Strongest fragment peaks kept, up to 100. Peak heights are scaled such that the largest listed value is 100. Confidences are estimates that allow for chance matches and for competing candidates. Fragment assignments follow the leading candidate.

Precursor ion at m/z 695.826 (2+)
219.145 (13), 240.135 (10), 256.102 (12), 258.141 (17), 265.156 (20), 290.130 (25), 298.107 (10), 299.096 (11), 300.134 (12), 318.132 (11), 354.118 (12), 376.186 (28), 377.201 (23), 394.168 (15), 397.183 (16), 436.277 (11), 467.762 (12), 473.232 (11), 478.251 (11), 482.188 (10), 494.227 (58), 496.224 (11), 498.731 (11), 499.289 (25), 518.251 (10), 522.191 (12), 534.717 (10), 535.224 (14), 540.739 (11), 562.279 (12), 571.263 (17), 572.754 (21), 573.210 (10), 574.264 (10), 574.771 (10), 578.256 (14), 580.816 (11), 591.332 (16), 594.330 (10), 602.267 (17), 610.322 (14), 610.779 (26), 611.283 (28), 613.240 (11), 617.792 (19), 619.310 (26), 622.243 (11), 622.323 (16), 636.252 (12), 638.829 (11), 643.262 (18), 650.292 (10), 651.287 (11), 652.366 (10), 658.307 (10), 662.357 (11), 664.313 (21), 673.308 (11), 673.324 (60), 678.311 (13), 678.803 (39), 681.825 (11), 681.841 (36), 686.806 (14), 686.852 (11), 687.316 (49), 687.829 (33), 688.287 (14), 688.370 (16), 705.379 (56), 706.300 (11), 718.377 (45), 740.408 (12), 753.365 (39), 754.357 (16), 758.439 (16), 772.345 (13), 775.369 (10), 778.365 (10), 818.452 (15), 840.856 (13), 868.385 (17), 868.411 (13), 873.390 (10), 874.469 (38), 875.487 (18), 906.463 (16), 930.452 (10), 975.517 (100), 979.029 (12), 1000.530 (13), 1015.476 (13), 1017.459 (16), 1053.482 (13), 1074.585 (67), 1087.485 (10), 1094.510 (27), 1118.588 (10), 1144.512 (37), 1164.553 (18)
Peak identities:
298.107,y(2)
494.227,y(4)
622.323,y(5)
753.365,y(6)
868.385,y(7)
1144.512,y(9)
572.754,y(9)^2+
376.186,b(3)
687.316,parent-NH3^2+
Shortlist:
- FVEFDMKPVC[Trioxidation]K, probability 0.75
Precursor neutral mass: 1389.637 Da

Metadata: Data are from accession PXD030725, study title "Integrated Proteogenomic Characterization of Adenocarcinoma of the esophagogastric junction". This sample is of Homo sapiens origin. The proteins underwent trypsin digestion. MS instrument: autoflex.